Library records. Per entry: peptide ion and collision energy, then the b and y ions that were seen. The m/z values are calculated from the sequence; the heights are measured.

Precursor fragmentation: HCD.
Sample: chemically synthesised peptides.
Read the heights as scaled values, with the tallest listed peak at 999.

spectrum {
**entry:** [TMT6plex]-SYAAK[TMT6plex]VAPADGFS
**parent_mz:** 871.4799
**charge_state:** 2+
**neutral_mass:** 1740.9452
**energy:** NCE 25
m/z,Abundance,assignment
317.202,40,b1+
480.266,40,b2+
539.837,120,b6++
551.303,30,b3+
575.355,370,b7++
593.257,250,y6+
622.340,30,b4+
623.882,20,b8++
659.400,110,b9++
664.294,70,y7+
716.914,999,b10++
745.424,100,b11++
818.959,260,b12++
979.598,30,b5+
1078.666,40,b6+
1149.703,100,b7+
1191.657,10,y10+
}

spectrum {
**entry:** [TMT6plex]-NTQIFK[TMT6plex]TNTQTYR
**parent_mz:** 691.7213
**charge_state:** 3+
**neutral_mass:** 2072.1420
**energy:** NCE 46
m/z,Abundance,assignment
175.119,999,y1+
338.182,250,y2+
344.213,759,b1+
439.230,140,y3+
445.261,460,b2+
567.289,110,y4+
573.319,809,b3+
595.869,140,b6++
620.846,30,y8++
668.336,90,y5+
686.403,320,b4+
694.380,60,y9++
703.414,100,b8++
750.922,20,y10++
753.938,30,b9++
782.379,100,y6+
817.967,20,b10++
833.472,180,b5+
883.427,130,y7+
950.022,20,b12++
1240.685,20,y8+
1387.753,30,y9+
}

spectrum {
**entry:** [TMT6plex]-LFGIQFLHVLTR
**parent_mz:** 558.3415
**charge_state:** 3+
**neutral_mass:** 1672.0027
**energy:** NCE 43
m/z,Abundance,assignment
175.119,230,y1+
276.167,70,y2+
313.193,180,y5++
343.254,210,b1+
389.251,240,y3+
488.319,370,y4+
490.323,240,b2+
547.344,999,b3+
625.378,470,y5+
660.428,480,b4+
738.462,160,y6+
788.487,460,b5+
885.531,120,y7+
935.555,130,b6+
1013.589,40,y8+
1048.639,50,b7+
}

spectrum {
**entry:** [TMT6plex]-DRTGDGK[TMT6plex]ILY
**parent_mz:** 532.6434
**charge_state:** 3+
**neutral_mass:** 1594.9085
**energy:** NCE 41
m/z,Abundance,assignment
182.081,140,y1+
251.153,120,b2++
295.165,100,y2+
301.677,30,b3++
330.187,50,b4++
345.197,150,b1+
387.701,999,b5++
416.212,40,b6++
501.298,20,b2+
594.841,90,b7++
602.346,30,b3+
626.367,120,y9++
651.383,50,b8++
659.367,10,b4+
707.925,20,b9++
765.507,10,y4+
774.394,120,b5+
822.529,190,y5+
831.416,90,b6+
994.577,20,y7+
1095.625,20,y8+
}

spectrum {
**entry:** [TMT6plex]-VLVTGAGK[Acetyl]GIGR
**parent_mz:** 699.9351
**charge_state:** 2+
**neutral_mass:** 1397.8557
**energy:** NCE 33
m/z,Abundance,assignment
232.140,60,y2+
329.239,999,b1+
402.246,100,y4+
442.323,759,b2+
499.316,50,b8++
527.827,180,b9++
541.391,579,b3+
629.373,160,y6+
642.439,190,b4+
757.432,290,y8+
770.497,130,b6+
827.519,80,b7+
858.479,689,y9+
957.548,440,y10+
997.624,140,b8+
1054.646,140,b9+
1070.632,799,y11+
1167.730,60,b10+
1224.751,70,b11+
}